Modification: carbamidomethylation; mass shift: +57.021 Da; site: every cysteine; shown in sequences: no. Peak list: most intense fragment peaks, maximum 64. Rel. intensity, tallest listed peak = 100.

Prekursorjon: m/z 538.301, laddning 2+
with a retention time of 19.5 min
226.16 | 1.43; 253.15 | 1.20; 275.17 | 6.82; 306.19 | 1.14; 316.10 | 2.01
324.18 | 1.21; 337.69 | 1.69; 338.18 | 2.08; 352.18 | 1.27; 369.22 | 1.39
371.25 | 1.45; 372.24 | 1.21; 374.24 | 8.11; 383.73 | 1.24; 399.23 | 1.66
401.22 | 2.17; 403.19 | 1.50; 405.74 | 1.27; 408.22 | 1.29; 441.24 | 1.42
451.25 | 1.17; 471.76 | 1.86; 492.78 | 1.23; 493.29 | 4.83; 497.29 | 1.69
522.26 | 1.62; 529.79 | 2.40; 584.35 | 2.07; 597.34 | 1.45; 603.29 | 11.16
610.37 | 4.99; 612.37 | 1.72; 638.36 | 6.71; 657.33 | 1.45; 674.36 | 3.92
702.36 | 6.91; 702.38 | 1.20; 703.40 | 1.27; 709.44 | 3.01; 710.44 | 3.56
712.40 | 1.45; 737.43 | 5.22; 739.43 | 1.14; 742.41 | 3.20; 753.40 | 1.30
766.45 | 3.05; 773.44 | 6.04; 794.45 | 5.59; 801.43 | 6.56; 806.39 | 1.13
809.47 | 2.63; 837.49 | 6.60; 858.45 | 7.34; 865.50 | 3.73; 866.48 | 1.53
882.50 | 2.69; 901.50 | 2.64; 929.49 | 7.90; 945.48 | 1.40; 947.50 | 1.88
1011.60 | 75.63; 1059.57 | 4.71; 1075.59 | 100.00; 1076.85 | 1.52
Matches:
  LREGM[+15.9949]VVGAK (99%)
PTMs: oxidation on M5 | Molecular formula: C45H82N14O14S | Theoretical neutral mass: 1074.5856 Da | Explained intensity: 53% | Bond coverage: 7 of 9 | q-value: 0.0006 | Protein: Large ribosomal subunit protein uL5 (rplE, B8H4E6) | Location: 85-94 | Precursor neutral mass: 1074.587 Da | Order not fixed by the main ion series: L1-R2, G4-M5
Peaks accounted for: y(3) (275.17) | y(4) (374.24) | b(3) (399.23) | b(7)(2+) (401.22) | precursor-NH3(2+) (529.79) | b(5) (603.29) | b(6)-CH4SO (638.36) | b(6) (702.36) | b(7)-CH4SO (737.43) | y(8)-CH4SO (742.41) | a(7) (773.44) | b(8)-CH4SO (794.45) | b(7) (801.43) | y(8) (806.39) | b(8) (858.45) | b(9) (929.49) | y(9)-NH3 (945.48) | precursor (1075.59)

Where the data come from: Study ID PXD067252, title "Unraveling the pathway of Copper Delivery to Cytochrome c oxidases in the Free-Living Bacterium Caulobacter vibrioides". Derived from Caulobacter vibrioides NA1000. Sample details: strain: NA1000; material: whole cells. Digestion enzyme: trypsin. Note that the instrument was timsTOF Pro.